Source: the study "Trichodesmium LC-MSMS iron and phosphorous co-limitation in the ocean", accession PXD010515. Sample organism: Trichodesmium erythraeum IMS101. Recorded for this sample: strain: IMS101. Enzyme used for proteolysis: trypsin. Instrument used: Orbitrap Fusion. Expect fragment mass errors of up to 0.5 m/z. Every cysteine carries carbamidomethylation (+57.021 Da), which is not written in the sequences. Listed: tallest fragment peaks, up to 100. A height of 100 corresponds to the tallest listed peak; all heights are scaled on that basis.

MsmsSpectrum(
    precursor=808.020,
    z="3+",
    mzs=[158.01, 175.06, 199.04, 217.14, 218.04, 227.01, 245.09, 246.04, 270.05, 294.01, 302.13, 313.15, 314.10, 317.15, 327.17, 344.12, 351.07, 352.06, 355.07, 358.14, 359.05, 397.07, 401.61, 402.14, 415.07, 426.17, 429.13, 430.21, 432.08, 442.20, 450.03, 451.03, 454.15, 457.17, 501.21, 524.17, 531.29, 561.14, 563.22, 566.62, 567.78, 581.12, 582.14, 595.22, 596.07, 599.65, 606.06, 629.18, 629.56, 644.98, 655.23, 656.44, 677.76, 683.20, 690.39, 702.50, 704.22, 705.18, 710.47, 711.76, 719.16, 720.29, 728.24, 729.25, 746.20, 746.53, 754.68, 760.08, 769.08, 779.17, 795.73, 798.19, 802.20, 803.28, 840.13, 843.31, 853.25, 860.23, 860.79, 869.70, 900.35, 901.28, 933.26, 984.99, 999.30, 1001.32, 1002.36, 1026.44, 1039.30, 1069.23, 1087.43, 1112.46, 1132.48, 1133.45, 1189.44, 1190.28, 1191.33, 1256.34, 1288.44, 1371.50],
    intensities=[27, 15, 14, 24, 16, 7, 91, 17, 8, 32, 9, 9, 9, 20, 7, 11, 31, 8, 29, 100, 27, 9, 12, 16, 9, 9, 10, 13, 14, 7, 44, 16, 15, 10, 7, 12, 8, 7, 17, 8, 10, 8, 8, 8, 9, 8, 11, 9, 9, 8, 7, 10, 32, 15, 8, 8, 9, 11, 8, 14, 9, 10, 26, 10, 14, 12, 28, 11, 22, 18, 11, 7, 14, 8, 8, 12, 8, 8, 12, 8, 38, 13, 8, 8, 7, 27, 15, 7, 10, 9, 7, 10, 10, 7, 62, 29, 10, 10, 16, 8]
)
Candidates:
#1 NAPEQVSNM[Oxidation]M[Oxidation]VGMTGDFYKDR (prob. 99%)
Mods: oxidation on M9 and oxidation on M10 | Chemical formula: C100H156N28O36S3 | Monoisotopic mass: 2421.0399 Da | Cleavages seen: 10 of 20 | Source protein: Nitroreductase (Tery_2657, Q111H3) | Protein positions: 96-116 | Species: Trichodesmium erythraeum | Residues the ladder does not order: N1-A2, P3-M10, Y18-D20
Peak labels: 175.06 (y1) | 581.12 (y4) | 728.24 (y5) | 843.31 (y6) | 900.35 (y7) | 1001.32 (y8) | 501.21 (y8^2) | 1132.48 (y9) | 566.62 (y9^2) | 1189.44 (y10) | 1288.44 (y11) | 644.98 (y11^2) | 746.53 (y19^3) | 567.78 (b10^2) | 563.22 (y4-H2O) | 158.01 (a2 or y1-NH3) | 802.20 (precursor-H2O^3) | 729.25 (y5 M+1) | 901.28 (y7 M+1) | 1002.36 (y8 M+1) | 1133.45 (y9 M+1) | 1190.28 (y10 M+1)